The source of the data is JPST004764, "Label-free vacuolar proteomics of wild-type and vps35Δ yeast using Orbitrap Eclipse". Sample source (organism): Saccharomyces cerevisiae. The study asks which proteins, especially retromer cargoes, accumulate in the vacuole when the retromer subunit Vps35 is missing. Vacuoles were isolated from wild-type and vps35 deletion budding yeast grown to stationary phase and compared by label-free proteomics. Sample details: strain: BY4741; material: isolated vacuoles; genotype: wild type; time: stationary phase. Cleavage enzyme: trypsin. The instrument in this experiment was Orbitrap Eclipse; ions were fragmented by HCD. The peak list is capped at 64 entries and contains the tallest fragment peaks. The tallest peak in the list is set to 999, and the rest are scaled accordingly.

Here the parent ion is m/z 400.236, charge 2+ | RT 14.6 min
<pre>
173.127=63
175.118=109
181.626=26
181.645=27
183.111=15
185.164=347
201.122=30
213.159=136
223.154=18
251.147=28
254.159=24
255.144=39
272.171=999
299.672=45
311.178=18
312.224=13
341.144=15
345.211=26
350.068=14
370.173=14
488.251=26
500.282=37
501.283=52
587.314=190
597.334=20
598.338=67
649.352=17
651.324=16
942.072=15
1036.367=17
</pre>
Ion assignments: y1 +R = 175.118; y2 +P = 272.171; y4 +TD = 488.251; y5 +V = 587.314; b2 +VI = 213.159; b3 +V = 312.224; y2-H2O = 254.159; y2-NH3 = 255.144; y3-NH3 = 370.173; a2 = 185.164; VT-CO internal = 173.127; VT-H2O internal = 183.111; VT internal = 201.122
Best match: VIVTDPR 90%
Monoisotopic mass: 798.4600 Da; Termini: one end was not made by the enzyme